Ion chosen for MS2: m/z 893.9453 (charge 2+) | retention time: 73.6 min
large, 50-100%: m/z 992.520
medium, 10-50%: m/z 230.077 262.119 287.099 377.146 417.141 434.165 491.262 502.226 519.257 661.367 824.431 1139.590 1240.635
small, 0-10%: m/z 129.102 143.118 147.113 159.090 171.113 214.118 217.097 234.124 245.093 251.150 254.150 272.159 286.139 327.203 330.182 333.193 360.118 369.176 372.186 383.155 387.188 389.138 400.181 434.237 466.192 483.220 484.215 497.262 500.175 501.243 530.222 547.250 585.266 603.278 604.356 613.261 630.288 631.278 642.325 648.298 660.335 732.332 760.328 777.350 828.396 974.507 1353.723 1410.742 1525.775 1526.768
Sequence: FNN[Deamidated]GLTFPAYGLGTWK
Confidence in the match: 99%
Modified residues: deamidation on N3; Elemental formula: C86H119N19O23; Calculated monoisotopic mass: 1785.8726 Da; Precursor error: +1.9 ppm; Explained intensity: 77%; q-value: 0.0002; Protein match: NADP-dependent oxidoreductase domain-containing protein (PSYICH_LOCUS6027, A0A9P0CJZ4); Location: 9-24; Organism: Psylliodes chrysocephalus; Order not fixed by the main ion series: F1-N2, P8-A9, G11-L12
Peak identities:
y1-18: 129.10
GL-28 internal: 143.12
y1: 147.11
imm(W): 159.09
GL internal: 171.11
NN[Deamidated] internal: 230.08
a2: 234.12
b2-17: 245.09
GLT-18 internal: 254.15
b2: 262.12
GLT internal: 272.16
N[Deamidated]GL internal: 286.14
NN[Deamidated]G internal: 287.10
y2: 333.19
b3-17: 360.12
b3: 377.15
N[Deamidated]GLT internal: 387.19
NN[Deamidated]GL internal: 400.18
b4-17: 417.14
b4: 434.17
y3: 434.24
y4: 491.26
a5: 519.26
b5-17: 530.22
b5: 547.25
b6-18: 630.29
b6-17: 631.28
b6: 648.30
y6: 661.37
b7-18: 777.35
y7: 824.43
y9-18: 974.51
y9: 992.52
y10: 1139.59
y11: 1240.64
y12: 1353.72
y13: 1410.74
y14: 1525.78
y14 13C: 1526.77

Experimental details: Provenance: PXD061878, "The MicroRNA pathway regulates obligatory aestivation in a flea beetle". The biological source of the sample is Psylliodes chrysocephalus. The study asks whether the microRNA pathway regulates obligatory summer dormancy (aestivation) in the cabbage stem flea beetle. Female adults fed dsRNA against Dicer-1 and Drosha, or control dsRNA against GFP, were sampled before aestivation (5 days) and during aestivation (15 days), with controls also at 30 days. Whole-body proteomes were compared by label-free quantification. Experimental condition: material: whole body, adult females (pool of 4). The peptides result from digestion with trypsin. Acquisition: HCD on Q Exactive.